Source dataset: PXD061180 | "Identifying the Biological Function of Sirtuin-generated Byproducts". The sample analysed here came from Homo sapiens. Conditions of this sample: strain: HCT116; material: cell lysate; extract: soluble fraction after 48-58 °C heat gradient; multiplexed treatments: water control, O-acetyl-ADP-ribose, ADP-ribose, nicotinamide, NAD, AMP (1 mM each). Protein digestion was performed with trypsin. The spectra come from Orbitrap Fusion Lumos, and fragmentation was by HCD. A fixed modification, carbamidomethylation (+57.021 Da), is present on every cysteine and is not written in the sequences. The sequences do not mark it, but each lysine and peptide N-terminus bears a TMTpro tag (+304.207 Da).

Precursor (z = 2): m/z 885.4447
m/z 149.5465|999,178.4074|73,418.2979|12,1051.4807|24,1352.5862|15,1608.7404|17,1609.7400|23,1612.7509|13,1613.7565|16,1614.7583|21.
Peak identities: b1 (418.2979), y9 (1051.4807), y11 (1352.5862)
ID: LWDTETGQCISR
Confidence: weak, 60%
Next best: another sequence or form (weak, 40%)
Neutral mass: 1768.875 Da